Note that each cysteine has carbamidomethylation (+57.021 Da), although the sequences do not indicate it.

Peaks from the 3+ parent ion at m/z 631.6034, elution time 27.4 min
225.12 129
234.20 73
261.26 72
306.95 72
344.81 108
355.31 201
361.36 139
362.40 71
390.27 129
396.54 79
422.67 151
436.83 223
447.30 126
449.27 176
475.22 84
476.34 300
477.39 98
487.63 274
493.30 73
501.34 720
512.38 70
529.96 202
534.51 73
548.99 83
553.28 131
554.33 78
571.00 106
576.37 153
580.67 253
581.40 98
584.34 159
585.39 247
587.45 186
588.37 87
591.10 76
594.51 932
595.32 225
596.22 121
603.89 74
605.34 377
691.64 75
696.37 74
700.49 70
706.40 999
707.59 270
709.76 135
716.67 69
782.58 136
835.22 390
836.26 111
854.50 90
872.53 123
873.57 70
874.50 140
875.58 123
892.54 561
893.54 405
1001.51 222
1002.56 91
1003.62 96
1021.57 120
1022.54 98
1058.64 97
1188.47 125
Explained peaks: 225.12 = b(2)+ or b(4)++ | 306.95 = b(5)++ | 355.31 = b(6)++ | 361.36 = y(3)+ | 436.83 = b(7)++ | 449.27 = b(4)+ | 476.34 = y(4)+ | 477.39 = y(4)+ isotope | 501.34 = b(8)++ | 529.96 = b(9)++ | 585.39 = b(10)-H2O++ | 594.51 = b(10)++ | 605.34 = y(5)+ | 700.49 = b(12)-H2O++ | 706.40 = y(6)+ | 707.59 = y(6)+ isotope | 782.58 = y(13)-H2O++ | 835.22 = y(14)++ | 854.50 = b(7)-H2O+ | 872.53 = b(7)+ | 873.57 = b(7)+ isotope | 874.50 = y(8)-H2O+ | 892.54 = y(8)+ | 893.54 = y(8)+ isotope | 1001.51 = b(8)+ | 1002.56 = b(8)+ isotope | 1021.57 = y(9)+ | 1022.54 = y(9)+ isotope | 1058.64 = b(9)+
ID: SHSHYPYEGETEDSVR (confidence 99%)
Modifications: none
Elemental formula: C80H113N23O31
Theoretical neutral mass: 1891.7973 Da
Mass error: -4.7 ppm
Share of listed intensity explained: 66%
Cleavages seen: 11 of 15
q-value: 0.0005
Protein's organism: Drosophila melanogaster
Neutral mass: 1891.788 Da
Stretches of unproven order: S1-H2, S3-H4, S14-R16

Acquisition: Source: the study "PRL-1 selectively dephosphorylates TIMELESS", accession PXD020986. Sampled organism(s): Drosophila melanogaster. Sample details: strain: S2; material: cells, immunoprecipitated gel band. For digestion, trypsin was used. The measurements used LTQ Orbitrap Elite as the mass spectrometer and CID for fragmentation. The fragment scans are low resolution (about ±0.5 m/z).